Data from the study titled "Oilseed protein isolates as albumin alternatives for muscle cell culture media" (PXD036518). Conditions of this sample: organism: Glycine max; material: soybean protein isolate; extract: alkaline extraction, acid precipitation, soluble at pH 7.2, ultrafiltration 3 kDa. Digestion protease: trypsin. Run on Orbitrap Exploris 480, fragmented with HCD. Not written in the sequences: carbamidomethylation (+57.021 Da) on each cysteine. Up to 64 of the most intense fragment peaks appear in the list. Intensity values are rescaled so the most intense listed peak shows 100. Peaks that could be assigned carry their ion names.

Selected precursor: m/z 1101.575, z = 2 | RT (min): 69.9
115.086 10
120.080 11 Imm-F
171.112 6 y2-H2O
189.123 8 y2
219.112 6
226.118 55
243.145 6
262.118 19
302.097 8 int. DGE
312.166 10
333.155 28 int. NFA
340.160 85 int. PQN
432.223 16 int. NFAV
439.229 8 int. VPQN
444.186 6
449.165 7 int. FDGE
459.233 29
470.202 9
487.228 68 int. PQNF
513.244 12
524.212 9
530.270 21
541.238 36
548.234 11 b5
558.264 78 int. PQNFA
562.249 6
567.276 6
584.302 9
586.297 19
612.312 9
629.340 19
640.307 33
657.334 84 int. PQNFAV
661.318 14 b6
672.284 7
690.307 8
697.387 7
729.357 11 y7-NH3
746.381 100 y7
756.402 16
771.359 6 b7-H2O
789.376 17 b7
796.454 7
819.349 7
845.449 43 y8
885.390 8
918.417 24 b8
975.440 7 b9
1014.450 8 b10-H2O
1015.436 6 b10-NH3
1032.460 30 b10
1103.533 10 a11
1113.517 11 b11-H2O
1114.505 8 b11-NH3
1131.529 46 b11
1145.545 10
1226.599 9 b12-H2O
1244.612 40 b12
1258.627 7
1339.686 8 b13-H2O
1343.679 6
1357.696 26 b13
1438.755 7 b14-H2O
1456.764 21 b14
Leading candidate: VFDGELQEGGVLIVPQNFAVA
Estimated confidence: high
Competing matches: none in contention
Modifications: none
Chemical formula: C101H156N24O31
Calculated monoisotopic mass: 2201.1368 Da
Backbone bonds with an ion: 11 of 20
Species: Glycine max
Specificity: one end was not made by the enzyme
Stretches of unproven order: V1-E5, P15-A19, V20-A21